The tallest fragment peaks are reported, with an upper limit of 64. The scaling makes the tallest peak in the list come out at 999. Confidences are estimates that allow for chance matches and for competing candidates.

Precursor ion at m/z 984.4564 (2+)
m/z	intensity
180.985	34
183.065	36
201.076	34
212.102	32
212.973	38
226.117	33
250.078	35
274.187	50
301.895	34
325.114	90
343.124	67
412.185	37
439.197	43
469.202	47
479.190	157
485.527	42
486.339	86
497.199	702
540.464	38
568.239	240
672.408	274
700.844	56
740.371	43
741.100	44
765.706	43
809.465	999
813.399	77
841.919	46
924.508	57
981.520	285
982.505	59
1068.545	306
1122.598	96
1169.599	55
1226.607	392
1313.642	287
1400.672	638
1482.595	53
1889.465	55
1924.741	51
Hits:
  [Gln->pyro-Glu]-QSSGPGASSGTSGDHGELVVR [0.99]
Chemical formula: C79H126N26O33 | Monoisotopic mass: 1966.8981 Da | Precursor mass error: +0.1 ppm | Explained intensity: 87% | Bonds covered: 14 of 20 | Order not shown by the fragments: Q1-S3, P5-G6, G16-E17, L18-V19, V20-R21
Identified fragments: 809.465: y7, 497.199: b6, 1400.672: y14, 1226.607: y12, 1068.545: y10, 1313.642: y13, 981.520: y9, 672.408: y6, 568.239: b7, 479.190: b6-H2O, 325.114: b4-H2O, 486.339: y4, 813.399: y17^2+, 343.124: b4, 924.508: y8, 700.844: y14^2+, 1169.599: y11, 1482.595: b17, 274.187: y2, 469.202: a6, 841.919: y18^2+, 226.117: PGA internal, 212.102: GPG internal

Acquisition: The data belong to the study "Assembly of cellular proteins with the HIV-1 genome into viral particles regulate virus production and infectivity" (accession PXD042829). The origin of the sample is Homo sapiens. For digestion, trypsin was used. The instrument was Q Exactive. Note that fragments of known charge are reported as if singly charged.